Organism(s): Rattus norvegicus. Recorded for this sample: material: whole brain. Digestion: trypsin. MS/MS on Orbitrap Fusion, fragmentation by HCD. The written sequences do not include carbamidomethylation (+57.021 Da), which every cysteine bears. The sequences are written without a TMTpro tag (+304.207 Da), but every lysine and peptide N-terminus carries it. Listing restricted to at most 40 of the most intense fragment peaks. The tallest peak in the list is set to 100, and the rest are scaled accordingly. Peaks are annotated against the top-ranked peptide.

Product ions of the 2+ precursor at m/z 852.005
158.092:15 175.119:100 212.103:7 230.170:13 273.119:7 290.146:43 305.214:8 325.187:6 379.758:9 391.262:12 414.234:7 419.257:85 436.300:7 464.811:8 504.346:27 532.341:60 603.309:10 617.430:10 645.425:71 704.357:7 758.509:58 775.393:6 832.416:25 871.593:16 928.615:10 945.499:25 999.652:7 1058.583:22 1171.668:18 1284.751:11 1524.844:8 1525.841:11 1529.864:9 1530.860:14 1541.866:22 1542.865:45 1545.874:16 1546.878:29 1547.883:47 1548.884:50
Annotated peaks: 175.119 = y1, 290.146 = y2, 603.309 = y5, 704.357 = y6, 775.393 = y7, 832.416 = y8, 945.499 = y9, 1058.583 = y10, 1171.668 = y11, 1284.751 = y12, 419.257 = b1, 532.341 = b2, 645.425 = b3, 758.509 = b4, 871.593 = b5, 928.615 = b6, 999.652 = b7, 158.092 = y1-NH3, 273.119 = y2-NH3, 391.262 = a1, 504.346 = a2, 617.430 = a3, 305.214 = tag ion
Proposed sequence: NLLLLGATAIEDR
Certainty: 0.99
Molecular formula: C69[13C]7H132N18[15N]2O23
Bonds covered: 10 of 12
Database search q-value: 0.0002
Observed mass: 1701.995 Da
Order not shown by the fragments: A9-E11